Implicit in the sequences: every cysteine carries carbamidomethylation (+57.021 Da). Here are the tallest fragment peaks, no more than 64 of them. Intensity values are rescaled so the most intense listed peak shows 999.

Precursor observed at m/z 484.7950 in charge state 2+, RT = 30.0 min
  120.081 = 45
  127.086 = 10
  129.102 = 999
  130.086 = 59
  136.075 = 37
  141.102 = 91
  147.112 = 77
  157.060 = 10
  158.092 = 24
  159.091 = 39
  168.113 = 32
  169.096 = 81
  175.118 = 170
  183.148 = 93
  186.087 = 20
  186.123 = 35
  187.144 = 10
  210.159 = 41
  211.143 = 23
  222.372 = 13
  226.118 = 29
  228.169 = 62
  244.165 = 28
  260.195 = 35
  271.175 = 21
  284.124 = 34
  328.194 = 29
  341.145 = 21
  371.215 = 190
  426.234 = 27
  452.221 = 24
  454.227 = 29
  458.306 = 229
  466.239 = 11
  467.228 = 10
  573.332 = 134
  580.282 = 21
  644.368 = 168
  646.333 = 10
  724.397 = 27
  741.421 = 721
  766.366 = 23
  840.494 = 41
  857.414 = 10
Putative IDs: {"KVPADGILR": "99%"}
Error: -6.2 ppm; Bonds covered: 6 of 8; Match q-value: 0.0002; Source protein: Lysine-specific demethylase 2B (Kdm2b, Q6P1G2); Position in protein: 757-765; Taxon: Mus musculus; Measured neutral mass: 967.575 Da; Stretches of unproven order: G6-L8
Identified fragments: [(141.10, "PA-CO internal"), (158.09, "y1-NH3"), (169.10, "PA internal"), (175.12, "y1"), (210.16, "b2-H2O"), (211.14, "b2-NH3"), (228.17, "b2"), (271.18, "y2-NH3"), (284.12, "PAD internal"), (341.15, "PADG internal"), (371.22, "y7^2"), (454.23, "PADGI internal"), (458.31, "y4"), (573.33, "y5"), (644.37, "y6"), (724.40, "y7-NH3"), (741.42, "y7"), (840.49, "y8")]

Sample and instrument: In terms of species, the sample is from Mus musculus. Sample conditions: material: male germ cells; fraction: fraction 3. The proteins were cleaved with trypsin. For these measurements the instrument was Q Exactive HF and fragmentation was done by HCD.